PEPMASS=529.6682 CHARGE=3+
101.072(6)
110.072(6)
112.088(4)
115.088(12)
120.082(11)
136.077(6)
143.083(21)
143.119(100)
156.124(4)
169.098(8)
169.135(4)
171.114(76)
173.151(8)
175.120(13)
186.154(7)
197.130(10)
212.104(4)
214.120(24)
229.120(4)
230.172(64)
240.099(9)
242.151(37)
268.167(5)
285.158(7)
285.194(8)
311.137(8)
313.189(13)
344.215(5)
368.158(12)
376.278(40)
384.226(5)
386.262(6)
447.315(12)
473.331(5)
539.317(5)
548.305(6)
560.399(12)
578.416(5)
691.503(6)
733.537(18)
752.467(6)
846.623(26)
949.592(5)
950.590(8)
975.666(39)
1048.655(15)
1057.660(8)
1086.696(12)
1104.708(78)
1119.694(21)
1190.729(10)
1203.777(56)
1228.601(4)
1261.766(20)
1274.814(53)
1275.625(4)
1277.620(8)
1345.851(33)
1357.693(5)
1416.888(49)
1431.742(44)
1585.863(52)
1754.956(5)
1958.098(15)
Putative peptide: AVAAAVEELK(tmt)K(tmt)
Probability correct: 0.99
Modifications: a TMT 6/10/11-plex tag on K10 and a TMT 6/10/11-plex tag on K11; Formula: C66[13C]8H129N15[15N]2O20; Error: +1.2 ppm; Matched intensity: 64%; Bonds covered: 9 of 10; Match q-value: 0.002; Organism: Cupriavidus necator; Residues the ladder does not order: A1-V2
Assignments:
101.072(6) "n/a"
110.072(6) "n/a"
112.088(4) "n/a"
115.088(12) "int(AA-CO)"
120.082(11) "n/a"
136.077(6) "n/a"
143.083(21) "int(AA)"
143.119(100) "a2"
156.124(4) "n/a"
169.098(8) "n/a"
169.135(4) "n/a"
171.114(76) "b2"
173.151(8) "n/a"
175.120(13) "n/a"
186.154(7) "n/a"
197.130(10) "n/a"
212.104(4) "n/a"
214.120(24) "int(AAA)"
229.120(4) "int(VE)"
230.172(64) "cleaved tag"
240.099(9) "n/a"
242.151(37) "b3"
268.167(5) "n/a"
285.158(7) "n/a"
285.194(8) "a4"
311.137(8) "n/a"
313.189(13) "b4"
344.215(5) "n/a"
368.158(12) "n/a"
376.278(40) "y1"
384.226(5) "b5"
386.262(6) "n/a"
447.315(12) "n/a"
473.331(5) "n/a"
539.317(5) "n/a"
548.305(6) "n/a"
560.399(12) "n/a"
578.416(5) "n/a"
691.503(6) "n/a"
733.537(18) "y2"
752.467(6) "n/a"
846.623(26) "y3"
949.592(5) "n/a"
950.590(8) "n/a"
975.666(39) "y4"
1048.655(15) "n/a"
1057.660(8) "n/a"
1086.696(12) "y5-H2O"
1104.708(78) "y5"
1119.694(21) "n/a"
1190.729(10) "n/a"
1203.777(56) "y6"
1228.601(4) "n/a"
1261.766(20) "n/a"
1274.814(53) "y7"
1275.625(4) "n/a"
1277.620(8) "n/a"
1345.851(33) "y8"
1357.693(5) "n/a"
1416.888(49) "y9"
1431.742(44) "n/a"
1585.863(52) "n/a"
1754.956(5) "n/a"
1958.098(15) "n/a"

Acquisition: Species sampled: Cupriavidus necator H16. The digesting enzyme was trypsin. The measurements were made on Q Exactive. Fragment m/z values are singly charged equivalents where a charge could be assigned, and as recorded otherwise.